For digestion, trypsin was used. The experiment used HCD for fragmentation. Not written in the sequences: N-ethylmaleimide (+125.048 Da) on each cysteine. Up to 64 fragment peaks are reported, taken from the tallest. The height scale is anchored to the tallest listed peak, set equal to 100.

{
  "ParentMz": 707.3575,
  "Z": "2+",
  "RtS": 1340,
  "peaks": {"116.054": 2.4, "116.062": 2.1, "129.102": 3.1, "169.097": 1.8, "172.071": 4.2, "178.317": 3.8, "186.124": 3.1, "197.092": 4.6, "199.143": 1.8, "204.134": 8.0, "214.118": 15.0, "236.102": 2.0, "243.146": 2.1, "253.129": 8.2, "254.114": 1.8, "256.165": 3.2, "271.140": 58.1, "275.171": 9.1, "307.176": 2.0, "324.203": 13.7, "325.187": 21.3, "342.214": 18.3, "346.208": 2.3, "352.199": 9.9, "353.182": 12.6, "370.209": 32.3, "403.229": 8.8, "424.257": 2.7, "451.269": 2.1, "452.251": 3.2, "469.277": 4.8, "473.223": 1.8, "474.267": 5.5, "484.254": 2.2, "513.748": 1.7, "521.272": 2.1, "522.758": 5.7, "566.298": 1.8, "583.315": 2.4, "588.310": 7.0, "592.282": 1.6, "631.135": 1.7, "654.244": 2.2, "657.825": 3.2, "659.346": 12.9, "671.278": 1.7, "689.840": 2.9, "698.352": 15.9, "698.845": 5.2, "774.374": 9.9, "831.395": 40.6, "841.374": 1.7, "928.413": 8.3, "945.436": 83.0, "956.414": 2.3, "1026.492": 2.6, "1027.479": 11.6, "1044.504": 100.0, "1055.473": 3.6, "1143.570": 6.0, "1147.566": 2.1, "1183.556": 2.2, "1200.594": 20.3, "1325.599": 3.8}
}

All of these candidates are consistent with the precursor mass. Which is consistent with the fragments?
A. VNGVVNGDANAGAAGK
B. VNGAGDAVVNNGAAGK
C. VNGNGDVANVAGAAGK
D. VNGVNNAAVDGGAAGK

It is A, VNGVVNGDANAGAAGK.

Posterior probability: 99%
Annotated peaks: 204.134 = y2 | 275.171 = y3 | 346.208 = y4 | 403.229 = y5 | 474.267 = y6 | 588.310 = y7 | 659.346 = y8 | 774.374 = y9 | 831.395 = y10 | 945.436 = y11 | 473.223 = y11++ | 1044.504 = y12 | 522.758 = y12++ | 1143.570 = y13 | 1200.594 = y14 | 657.825 = y15++ | 214.118 = b2 | 271.140 = b3 | 370.209 = b4 | 469.277 = b5 | 583.315 = b6 | 129.102 = y1-H2O | 928.413 = y11-NH3 | 1026.492 = y12-H2O | 1027.479 = y12-NH3 | 513.748 = y12-H2O++ | 197.092 = b2-NH3 | 253.129 = b3-H2O | 254.114 = b3-NH3 | 352.199 = b4-H2O | 353.182 = b4-NH3 | 451.269 = b5-H2O | 452.251 = b5-NH3 | 566.298 = b6-NH3 | 186.124 = a2 | 243.146 = a3 | 342.214 = a4 | 698.352 = parent-H2O++ | 698.845 = parent-NH3++ | 172.071 = internal NG | 199.143 = internal VV | 256.165 = internal GVV